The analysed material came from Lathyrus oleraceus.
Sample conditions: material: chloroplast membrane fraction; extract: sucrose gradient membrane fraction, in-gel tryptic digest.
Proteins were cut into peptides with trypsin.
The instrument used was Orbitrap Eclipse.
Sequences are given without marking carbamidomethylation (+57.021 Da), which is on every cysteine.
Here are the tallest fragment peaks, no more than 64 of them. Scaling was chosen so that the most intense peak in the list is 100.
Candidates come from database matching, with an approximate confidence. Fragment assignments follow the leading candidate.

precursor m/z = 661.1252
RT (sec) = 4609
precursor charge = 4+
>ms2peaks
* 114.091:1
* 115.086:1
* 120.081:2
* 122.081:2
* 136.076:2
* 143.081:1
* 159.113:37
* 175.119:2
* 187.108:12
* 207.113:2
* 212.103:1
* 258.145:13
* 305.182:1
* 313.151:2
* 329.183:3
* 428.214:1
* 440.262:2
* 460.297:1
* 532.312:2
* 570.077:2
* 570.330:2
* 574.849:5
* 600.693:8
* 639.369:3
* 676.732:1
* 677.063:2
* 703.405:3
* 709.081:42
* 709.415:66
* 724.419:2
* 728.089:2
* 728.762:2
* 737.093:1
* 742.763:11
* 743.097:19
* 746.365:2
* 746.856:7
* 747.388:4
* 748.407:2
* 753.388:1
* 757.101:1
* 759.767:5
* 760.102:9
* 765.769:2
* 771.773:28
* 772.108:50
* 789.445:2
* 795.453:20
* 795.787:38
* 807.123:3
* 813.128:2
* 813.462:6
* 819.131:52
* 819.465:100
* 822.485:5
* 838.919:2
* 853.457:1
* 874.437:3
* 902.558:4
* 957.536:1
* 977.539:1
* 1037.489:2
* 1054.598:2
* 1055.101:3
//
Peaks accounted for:
175.119 y1 +R
440.262 y4 +PAP
460.297 y8²⁺
574.849 y11²⁺ +SAA
639.369 y12²⁺ +E
724.419 y14²⁺ +GL
822.485 y16²⁺ +PV
600.693 y17³⁺ +R
676.732 y19³⁺ +LD
709.081 y20³⁺ +P
742.763 y21³⁺ +T
771.773 y22³⁺ +S
795.453 y23³⁺ +A
819.131 y24³⁺ +A
187.108 b2 +SV
258.145 b3 +A
329.183 b4 +A
902.558 y8-NH3
1054.598 y20-NH3²⁺
159.113 a2
115.086 int AA-CO
143.081 int AA
677.063 y19³⁺ isotope
709.415 y20³⁺ isotope
743.097 y21³⁺ isotope
772.108 y22³⁺ isotope
795.787 y23³⁺ isotope
819.465 y24³⁺ isotope
1055.101 y20-NH3²⁺ isotope
Suggested sequence: SVAASTPLDRPVGLESAAPLLRPAPR
Conf.: almost certain
Modified residues: none; Chemical formula: C116H197N35O35; Monoisotopic mass: 2640.4711 Da; Precursor mass error: +0.2 ppm; Share of listed intensity explained: 87%; Bond coverage: 14 of 25; Protein: AIG1-type G domain-containing protein (KIW84_014572, A0A9D5GZA4); Protein positions: 633-658; Neutral mass: 2640.472 Da; Order not fixed by the main ion series: S1-V2, L8-D9, P11-V12, G13-L14, S16-A18, P19-R22, P23-P25